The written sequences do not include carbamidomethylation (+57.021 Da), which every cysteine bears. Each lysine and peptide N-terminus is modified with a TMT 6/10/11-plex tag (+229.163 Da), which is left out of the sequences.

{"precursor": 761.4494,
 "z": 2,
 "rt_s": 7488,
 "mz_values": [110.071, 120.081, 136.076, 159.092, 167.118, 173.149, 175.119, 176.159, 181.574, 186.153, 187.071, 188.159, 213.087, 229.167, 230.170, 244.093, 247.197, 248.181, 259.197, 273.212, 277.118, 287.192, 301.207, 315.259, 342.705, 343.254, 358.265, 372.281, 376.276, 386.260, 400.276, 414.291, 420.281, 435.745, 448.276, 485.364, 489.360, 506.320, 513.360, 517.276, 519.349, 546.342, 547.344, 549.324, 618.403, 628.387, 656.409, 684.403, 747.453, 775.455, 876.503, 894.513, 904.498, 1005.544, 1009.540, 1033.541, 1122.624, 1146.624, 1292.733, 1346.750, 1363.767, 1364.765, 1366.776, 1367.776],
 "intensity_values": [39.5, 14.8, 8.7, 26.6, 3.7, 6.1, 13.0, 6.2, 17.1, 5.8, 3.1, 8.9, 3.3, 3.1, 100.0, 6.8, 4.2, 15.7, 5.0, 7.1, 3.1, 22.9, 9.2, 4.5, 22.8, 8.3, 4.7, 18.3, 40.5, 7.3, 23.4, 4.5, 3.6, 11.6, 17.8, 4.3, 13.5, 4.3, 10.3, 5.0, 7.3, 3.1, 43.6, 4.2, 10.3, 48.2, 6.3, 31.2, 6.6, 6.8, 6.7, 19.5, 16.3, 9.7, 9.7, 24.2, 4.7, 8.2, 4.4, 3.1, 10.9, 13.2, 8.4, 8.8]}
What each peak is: immonium F = 120.081, whole tag = 230.170, a1 = 259.197, b1 = 287.192, y1-H2O = 358.265, a2 = 372.281, y1 = 376.276, b2 = 400.276, a3 = 485.364, y2 = 489.360, b3 = 513.360, y3 = 618.403, b4 = 628.387, b5 = 775.455, y5-H2O = 876.503, y5 = 894.513, b6 = 904.498, a7 = 1005.544, y6 = 1009.540, b7 = 1033.541, y7 = 1122.624, b8 = 1146.624
Ranking:
  GLLDFEEIK (0.99)
PTMs: only the fixed ones
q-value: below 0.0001
Protein: Protocadherin alpha 12 (Pcdha12, Q91Y18)
Protein positions: 306-314
Protein's organism: Mus musculus
Order not shown by the fragments: none

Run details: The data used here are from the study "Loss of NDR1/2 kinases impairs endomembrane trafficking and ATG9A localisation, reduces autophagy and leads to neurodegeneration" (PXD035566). In terms of species, the sample is from Mus musculus. Experimental condition: strain: C57BL/6J background; material: hippocampus; time: postnatal day 20; extract: total proteome (phospho-enrichment flow-through), high-pH reversed-phase fraction; tmt mix: 5 control and 5 Ndr1/2 double knockout hippocampi; fraction: high-pH fraction 4. Digestion protease: trypsin. Spectra were recorded on Orbitrap Eclipse using HCD fragmentation.